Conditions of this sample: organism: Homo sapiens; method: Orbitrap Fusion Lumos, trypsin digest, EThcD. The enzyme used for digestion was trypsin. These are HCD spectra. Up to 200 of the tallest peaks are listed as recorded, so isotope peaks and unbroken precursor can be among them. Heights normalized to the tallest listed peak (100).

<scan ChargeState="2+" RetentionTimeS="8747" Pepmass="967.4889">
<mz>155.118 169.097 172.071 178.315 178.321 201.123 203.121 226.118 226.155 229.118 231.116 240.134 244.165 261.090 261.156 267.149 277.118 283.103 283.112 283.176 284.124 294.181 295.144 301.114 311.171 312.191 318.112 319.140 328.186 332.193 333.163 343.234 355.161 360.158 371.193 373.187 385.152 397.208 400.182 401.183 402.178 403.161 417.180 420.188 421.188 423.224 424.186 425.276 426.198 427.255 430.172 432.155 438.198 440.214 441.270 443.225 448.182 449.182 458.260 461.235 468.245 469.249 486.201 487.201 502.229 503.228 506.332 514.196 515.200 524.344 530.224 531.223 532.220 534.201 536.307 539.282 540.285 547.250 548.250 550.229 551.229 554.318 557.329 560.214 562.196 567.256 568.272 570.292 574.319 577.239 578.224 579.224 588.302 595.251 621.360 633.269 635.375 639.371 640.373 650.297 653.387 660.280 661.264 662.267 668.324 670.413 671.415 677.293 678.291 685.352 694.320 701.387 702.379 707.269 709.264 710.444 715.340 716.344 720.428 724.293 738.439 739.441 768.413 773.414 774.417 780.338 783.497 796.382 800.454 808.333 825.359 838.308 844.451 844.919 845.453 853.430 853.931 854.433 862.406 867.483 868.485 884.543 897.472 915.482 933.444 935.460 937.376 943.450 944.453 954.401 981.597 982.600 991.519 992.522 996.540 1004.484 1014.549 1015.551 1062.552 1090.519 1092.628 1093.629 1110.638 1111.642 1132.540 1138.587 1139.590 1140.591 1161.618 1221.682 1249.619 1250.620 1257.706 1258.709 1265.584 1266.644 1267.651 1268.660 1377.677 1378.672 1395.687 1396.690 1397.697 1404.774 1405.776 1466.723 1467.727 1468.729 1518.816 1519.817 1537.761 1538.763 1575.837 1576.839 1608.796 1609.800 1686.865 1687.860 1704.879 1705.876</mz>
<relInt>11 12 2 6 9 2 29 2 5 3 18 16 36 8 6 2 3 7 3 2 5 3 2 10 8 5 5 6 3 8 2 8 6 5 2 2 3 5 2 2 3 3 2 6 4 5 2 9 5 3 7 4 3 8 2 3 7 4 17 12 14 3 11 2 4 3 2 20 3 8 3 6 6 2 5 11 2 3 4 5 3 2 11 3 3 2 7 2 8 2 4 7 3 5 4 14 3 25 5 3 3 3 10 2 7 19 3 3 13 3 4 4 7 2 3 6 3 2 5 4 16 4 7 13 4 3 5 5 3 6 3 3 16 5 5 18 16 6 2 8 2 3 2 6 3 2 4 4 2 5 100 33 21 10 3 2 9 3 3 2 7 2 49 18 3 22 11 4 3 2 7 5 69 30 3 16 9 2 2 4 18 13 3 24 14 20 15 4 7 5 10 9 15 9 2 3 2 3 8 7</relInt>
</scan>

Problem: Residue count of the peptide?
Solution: Residue count: 18.

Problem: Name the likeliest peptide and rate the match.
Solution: LDPAAAEQFFAAQIEANK
Match probability: 99%
Lower-ranked matches: -

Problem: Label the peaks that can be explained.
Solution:
- 1138.587: y10
- 991.519: y9
- 1466.723: y13
- 1395.687: y12
- 853.430: y16^2+
- 240.134: internal PAA
- 844.451: y8
- 1266.644: y11
- 853.931: y16^2+ isotope
- 1467.727: y13 isotope
- 468.245: b5
- 773.414: y7
- 1396.690: y12 isotope
- 461.235: y4
- 1139.590: y10 isotope
- 539.282: b6
- 992.522: y9 isotope
- 1537.761: y14
- 1267.651: y11 isotope
- 1538.763: y14 isotope
- 574.319: y5
- 440.214: internal PAAAE
- 311.171: internal PAAA
- 332.193: y3
- 568.272: internal PAAAEQ
- 668.324: b7
- 1249.619: y11-NH3
- 702.379: y6
- 854.433: y16^2+ 2nd isotope
- 355.161: internal DPAA
- 261.156: y2
- 844.919: y16-NH3^2+
- 796.382: b8
- 1250.620: y11-NH3 isotope
- 284.124: internal DPA
- 845.453: y8 isotope
- 397.208: b4
- 1468.729: y13 2nd isotope
- 1378.672: y12-NH3
- 943.450: b9
- 774.417: y7 isotope
- 1140.591: y10 2nd isotope
- 1397.697: y12 2nd isotope
- 469.249: b5 isotope
- 229.118: b2
- 685.352: y6-NH3
- 443.225: y4-H2O
- 1609.800: y15 isotope
- 400.182: internal AAEQ
- 1377.677: y12-H2O
- 944.453: b9 isotope
- 1268.660: y11 2nd isotope
- 1608.796: y15
- 371.193: internal QIE
- 1090.519: b10
- 201.123: a2
- 540.285: b6 isotope
Probably mixed in: VMEGNFFEPTILVDVPK, charge 2, m/z 968.00; its peaks: b2 231.116, y2 244.165, y3 343.234, b3 360.158, b4 417.180, y4 458.260, b5 531.223, y5 557.329, y6 670.413, b6 678.291, y7 783.497, b7 825.359, y8 884.543, b8 954.401, y9 981.597, y10 1110.638, y11 1257.706, b11 1265.584, y12 1404.774, y13 1518.816, y14 1575.837, y15 1704.879